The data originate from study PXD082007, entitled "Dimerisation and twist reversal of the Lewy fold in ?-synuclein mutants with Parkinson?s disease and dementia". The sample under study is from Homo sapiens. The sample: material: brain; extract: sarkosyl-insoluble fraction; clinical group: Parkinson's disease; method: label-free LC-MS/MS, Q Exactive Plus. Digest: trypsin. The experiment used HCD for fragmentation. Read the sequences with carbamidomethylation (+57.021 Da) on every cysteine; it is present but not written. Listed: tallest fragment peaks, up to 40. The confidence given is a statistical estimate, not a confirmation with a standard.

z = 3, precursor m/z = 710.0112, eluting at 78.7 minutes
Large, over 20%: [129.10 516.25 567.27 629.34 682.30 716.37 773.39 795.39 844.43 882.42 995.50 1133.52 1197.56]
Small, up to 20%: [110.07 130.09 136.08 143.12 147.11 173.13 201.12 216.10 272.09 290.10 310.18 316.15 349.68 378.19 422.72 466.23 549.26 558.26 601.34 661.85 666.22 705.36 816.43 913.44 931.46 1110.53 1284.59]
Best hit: RTGSNISGASSDISLDEQYK
Estimated probability: 0.99
Molecular formula: C87H142N26O36
Monoisotopic mass: 2127.0080 Da
Precursor error: +1.8 ppm
Cleavages seen: 14 of 19
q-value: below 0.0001
Taxon: Homo sapiens
Identified fragments: 129.10 is y1-H2O; 130.09 is y1-NH3; 136.08 is Imm-Y; 147.11 is y1; 173.13 is IS-CO internal; 201.12 is IS internal; 216.10 is SGA internal; 272.09 is SSD-H2O internal; 290.10 is SSD internal; 310.18 is y2; 316.15 is SDI internal; 349.68 is b7-H2O++; 378.19 is b8-H2O++; 422.72 is b9++; 466.23 is b10++; 516.25 is b5; 549.26 is y4-H2O; 558.26 is b12-H2O++; 567.27 is y4; 601.34 is a6; 629.34 is b6; 682.30 is y5; 716.37 is b7; 773.39 is b8; 795.39 is y6; 816.43 is a9; 844.43 is b9; 882.42 is y7; 931.46 is b10; 995.50 is y8; 1110.53 is y9; 1133.52 is b12; 1197.56 is y10; 1284.59 is y11